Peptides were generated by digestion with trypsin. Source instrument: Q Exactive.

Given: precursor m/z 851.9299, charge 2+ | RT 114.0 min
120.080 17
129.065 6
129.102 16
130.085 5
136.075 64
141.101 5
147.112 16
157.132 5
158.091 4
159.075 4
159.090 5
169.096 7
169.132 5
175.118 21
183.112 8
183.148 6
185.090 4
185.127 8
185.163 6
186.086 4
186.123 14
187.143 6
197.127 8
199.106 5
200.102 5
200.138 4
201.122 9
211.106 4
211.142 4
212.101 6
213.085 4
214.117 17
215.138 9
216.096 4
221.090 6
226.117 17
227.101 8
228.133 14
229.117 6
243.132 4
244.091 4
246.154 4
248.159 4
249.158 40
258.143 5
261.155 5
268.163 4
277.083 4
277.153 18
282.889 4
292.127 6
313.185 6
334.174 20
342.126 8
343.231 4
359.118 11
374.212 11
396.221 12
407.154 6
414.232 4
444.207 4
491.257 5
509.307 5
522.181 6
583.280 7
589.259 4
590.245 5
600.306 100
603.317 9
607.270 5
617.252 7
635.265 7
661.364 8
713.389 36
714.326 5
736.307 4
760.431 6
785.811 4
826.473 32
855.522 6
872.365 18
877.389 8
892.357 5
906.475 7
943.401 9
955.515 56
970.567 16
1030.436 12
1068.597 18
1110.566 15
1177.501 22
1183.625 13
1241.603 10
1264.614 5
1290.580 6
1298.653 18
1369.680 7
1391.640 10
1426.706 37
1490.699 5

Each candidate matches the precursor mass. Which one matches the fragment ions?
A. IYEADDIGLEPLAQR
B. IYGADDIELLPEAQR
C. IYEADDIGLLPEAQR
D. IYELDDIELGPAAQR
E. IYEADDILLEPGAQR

The answer is B, IYGADDIELLPEAQR.

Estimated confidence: strong, 90%
Peak identities:
175.12: y1
374.21: y3
600.31: y5
713.39: y6
826.47: y7
955.52: y8
1068.60: y9
1183.63: y10
1298.65: y11
1369.68: y12
1426.71: y13
277.15: b2
334.17: b3
635.27: b6
877.39: b8
158.09: y1-NH3
583.28: y5-NH3
617.25: b6-H2O
249.16: a2
607.27: a6
129.07: internal-GA
183.15: internal-LP-CO
199.11: internal-PE-CO
200.10: internal-AQ
201.12: internal-DI-CO
211.14: internal-LP
215.14: internal-IE-CO
221.09: internal-YG
227.10: internal-PE
229.12: internal-DI
243.13: internal-IE
244.09: internal-GAD
292.13: internal-YGA
359.12: internal-GADD
407.15: internal-YGAD
136.08: immonium Y